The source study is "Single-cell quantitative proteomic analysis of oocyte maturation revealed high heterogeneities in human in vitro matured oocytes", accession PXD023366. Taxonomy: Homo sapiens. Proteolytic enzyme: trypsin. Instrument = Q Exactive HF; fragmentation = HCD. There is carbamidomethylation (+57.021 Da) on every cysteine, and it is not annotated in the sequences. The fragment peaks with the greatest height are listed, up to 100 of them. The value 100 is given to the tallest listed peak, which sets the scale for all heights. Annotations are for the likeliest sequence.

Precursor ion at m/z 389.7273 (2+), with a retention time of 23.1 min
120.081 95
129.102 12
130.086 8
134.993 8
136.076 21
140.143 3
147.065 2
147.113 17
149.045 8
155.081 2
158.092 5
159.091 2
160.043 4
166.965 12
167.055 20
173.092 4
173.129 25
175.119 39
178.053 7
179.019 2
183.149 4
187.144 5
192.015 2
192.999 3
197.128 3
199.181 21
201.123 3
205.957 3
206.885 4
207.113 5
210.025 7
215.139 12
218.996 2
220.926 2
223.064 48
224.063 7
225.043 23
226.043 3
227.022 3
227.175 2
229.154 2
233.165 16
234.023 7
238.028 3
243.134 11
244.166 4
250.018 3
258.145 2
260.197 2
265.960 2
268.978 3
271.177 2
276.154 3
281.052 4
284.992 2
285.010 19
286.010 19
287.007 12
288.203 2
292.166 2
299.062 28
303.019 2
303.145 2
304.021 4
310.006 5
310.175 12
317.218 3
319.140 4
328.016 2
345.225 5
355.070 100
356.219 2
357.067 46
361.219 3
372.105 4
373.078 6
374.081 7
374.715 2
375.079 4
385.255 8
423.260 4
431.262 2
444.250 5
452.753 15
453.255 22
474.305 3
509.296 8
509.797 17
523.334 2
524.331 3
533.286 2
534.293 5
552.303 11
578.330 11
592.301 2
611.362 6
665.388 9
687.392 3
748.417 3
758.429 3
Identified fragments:
147.11	y1+ +K
260.20	y2+ +L
317.22	y3+ +G
431.26	y4+ +N
578.33	y5+ +F
201.12	b2+ +SI
129.10	y1-H2O+
130.09	y1-NH3+
173.13	a2+
120.08	F immonium
Best hit: SIFNGLK
How sure: good
Modified residues: none
Formula: C36H59N9O10
Monoisotopic mass: 777.4385 Da
Precursor mass error: +2.0 ppm
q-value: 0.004
Protein: D-ribitol-5-phosphate cytidylyltransferase (CRPPA, A4D126)
Protein's organism: Homo sapiens
Neutral mass: 777.440 Da
Order not fixed by the main ion series: S1-I2